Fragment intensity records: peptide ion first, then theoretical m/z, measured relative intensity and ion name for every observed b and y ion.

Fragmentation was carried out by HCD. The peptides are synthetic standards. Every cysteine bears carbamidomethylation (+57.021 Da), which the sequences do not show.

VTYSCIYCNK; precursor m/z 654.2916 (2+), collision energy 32
[147.113,13] [y1]
[201.123,61] [b2]
[261.156,21] [y2]
[421.186,59] [y3]
[429.186,7] [y6^2+]
[584.250,79] [y4]
[697.334,40] [y5]
[857.364,50] [y6]
[944.396,100] [y7]
[1107.460,87] [y8]
[1208.507,23] [y9]

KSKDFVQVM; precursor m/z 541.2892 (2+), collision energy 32
[150.058,100] [y1]
[216.134,8] [b2]
[249.127,64] [y2]
[303.666,3] [b5^2+]
[344.229,9] [b3]
[353.200,15] [b6^2+]
[377.185,5] [y3]
[417.229,23] [b7^2+]
[459.256,9] [b4]
[466.764,12] [b8^2+]
[606.325,21] [b5]
[705.393,54] [b6]
[833.452,95] [b7]
[866.444,2] [y7]
[932.520,20] [b8]
[953.476,5] [y8]

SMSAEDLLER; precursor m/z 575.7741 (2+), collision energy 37
[175.119,24] [y1]
[219.080,24] [b2]
[304.162,9] [y2]
[306.112,7] [b3]
[377.149,1] [b4]
[417.246,12] [y3]
[530.330,42] [y4]
[645.357,30] [y5]
[774.399,32] [y6]
[845.436,26] [y7]
[932.468,100] [y8]
[1063.509,1] [y9]